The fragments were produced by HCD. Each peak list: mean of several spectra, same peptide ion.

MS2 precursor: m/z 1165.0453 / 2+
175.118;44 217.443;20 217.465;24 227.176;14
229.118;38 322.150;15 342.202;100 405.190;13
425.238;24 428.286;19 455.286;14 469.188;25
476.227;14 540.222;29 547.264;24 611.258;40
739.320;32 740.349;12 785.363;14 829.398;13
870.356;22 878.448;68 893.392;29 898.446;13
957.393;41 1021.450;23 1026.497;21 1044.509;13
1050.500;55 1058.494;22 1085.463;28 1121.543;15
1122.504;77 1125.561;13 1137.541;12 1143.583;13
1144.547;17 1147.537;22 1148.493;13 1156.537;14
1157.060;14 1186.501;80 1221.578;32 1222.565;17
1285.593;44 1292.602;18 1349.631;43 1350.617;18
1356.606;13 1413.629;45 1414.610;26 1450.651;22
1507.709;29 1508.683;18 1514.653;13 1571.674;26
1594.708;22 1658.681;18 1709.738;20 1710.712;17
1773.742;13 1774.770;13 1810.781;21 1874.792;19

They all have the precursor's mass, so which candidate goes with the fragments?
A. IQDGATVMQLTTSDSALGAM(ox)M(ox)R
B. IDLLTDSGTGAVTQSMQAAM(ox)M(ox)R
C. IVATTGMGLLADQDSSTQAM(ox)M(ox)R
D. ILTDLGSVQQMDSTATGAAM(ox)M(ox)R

The answer is B, IDLLTDSGTGAVTQSMQAAM(ox)M(ox)R.

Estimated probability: 99%
Peak assignments: 175.118 [y1], 322.150 [y2], 469.188 [y3], 540.222 [y4], 611.258 [y5], 739.320 [y6], 870.356 [y7], 957.393 [y8], 1085.463 [y9], 1186.501 [y10], 1285.593 [y11], 1356.606 [y12], 1413.629 [y13], 1514.653 [y14], 1571.674 [y15], 1773.742 [y17], 1874.792 [y18], 229.118 [b2], 342.202 [b3], 455.286 [b4], 1044.509 [b11], 1143.583 [b12], 405.190 [y3-CH4SO], 476.227 [y4-CH4SO], 547.264 [y5-CH4SO], 893.392 [y8-CH4SO], 1021.450 [y9-CH4SO], 1122.504 [y10-CH4SO], 1221.578 [y11-CH4SO], 1292.602 [y12-CH4SO], 1349.631 [y13-CH4SO], 1507.709 [y15-CH4SO], 1594.708 [y16-CH4SO], 1709.738 [y17-CH4SO], 1810.781 [y18-CH4SO], 898.446 [b9-H2O], 1026.497 [b11-H2O], 1125.561 [b12-H2O], 1156.537 [precursor-NH3++], 227.176 [internal LL], 1222.565 [y11-CH4SO iso1], 1350.617 [y13-CH4SO iso1], 1414.610 [y13 iso1], 1774.770 [y17 iso1]